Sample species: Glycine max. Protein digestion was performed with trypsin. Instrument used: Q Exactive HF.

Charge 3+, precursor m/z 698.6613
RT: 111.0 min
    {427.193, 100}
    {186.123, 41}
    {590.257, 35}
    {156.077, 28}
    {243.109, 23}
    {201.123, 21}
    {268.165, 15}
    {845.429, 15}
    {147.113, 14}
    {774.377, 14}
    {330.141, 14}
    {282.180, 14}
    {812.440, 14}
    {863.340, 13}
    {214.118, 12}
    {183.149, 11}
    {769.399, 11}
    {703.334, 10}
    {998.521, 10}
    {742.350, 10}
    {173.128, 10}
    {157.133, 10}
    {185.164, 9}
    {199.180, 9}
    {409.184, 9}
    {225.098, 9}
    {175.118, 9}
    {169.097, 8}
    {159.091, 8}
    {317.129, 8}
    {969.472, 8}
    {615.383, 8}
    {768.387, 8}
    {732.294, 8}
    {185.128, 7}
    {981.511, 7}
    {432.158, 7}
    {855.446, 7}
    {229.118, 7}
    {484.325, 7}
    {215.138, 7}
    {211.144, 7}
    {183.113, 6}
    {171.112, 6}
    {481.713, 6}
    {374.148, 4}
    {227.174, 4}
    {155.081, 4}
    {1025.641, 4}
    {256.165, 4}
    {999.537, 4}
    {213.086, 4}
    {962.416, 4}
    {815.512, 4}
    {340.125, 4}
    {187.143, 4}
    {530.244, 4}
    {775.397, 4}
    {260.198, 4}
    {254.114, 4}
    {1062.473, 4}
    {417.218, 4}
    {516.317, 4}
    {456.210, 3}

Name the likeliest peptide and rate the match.
NVC(+57.02)GVDSMVSTVAAIYPSSH - 0.99

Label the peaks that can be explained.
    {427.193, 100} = y4
    {186.123, 41} = a2
    {590.257, 35} = y5
    {156.077, 28} = y1
    {243.109, 23} = y2
    {201.123, 21} = internal TV
    {268.165, 15} = none
    {845.429, 15} = y8
    {147.113, 14} = none
    {774.377, 14} = y7
    {330.141, 14} = y3
    {282.180, 14} = none
    {812.440, 14} = none
    {863.340, 13} = b8
    {214.118, 12} = b2
    {183.149, 11} = none
    {769.399, 11} = none
    {703.334, 10} = y6
    {998.521, 10} = none
    {742.350, 10} = none
    {173.128, 10} = internal TV-28
    {157.133, 10} = internal AI-28
    {185.164, 9} = none
    {199.180, 9} = none
    {409.184, 9} = y4-18
    {225.098, 9} = y2-18
    {175.118, 9} = none
    {169.097, 8} = none
    {159.091, 8} = none
    {317.129, 8} = internal VC(+57.02)G
    {969.472, 8} = none
    {615.383, 8} = none
    {768.387, 8} = none
    {732.294, 8} = b7
    {185.128, 7} = internal AI
    {981.511, 7} = none
    {432.158, 7} = internal C(+57.02)GVD
    {855.446, 7} = none
    {229.118, 7} = none
    {484.325, 7} = none
    {215.138, 7} = none
    {211.144, 7} = none
    {183.113, 6} = internal TV-18
    {171.112, 6} = internal VA
    {481.713, 6} = none
    {374.148, 4} = b3
    {227.174, 4} = none
    {155.081, 4} = none
    {1025.641, 4} = none
    {256.165, 4} = internal AAI
    {999.537, 4} = none
    {213.086, 4} = none
    {962.416, 4} = b9
    {815.512, 4} = none
    {340.125, 4} = none
    {187.143, 4} = none
    {530.244, 4} = b5
    {775.397, 4} = none
    {260.198, 4} = none
    {254.114, 4} = none
    {1062.473, 4} = none
    {417.218, 4} = none
    {516.317, 4} = none
    {456.210, 3} = none

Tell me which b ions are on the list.
b2, b3, b5, b7, b8 and b9.

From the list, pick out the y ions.
y1, y2, y3, y4, y5, y6, y7 and y8.

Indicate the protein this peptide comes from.
Cysteine proteinase (LOC547893, K7MNZ5), residues 351 to 370 (shared; other genes: 2).

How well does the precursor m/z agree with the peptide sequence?
Taking 698.6592 as the calculated m/z, the error equals +3.0 ppm.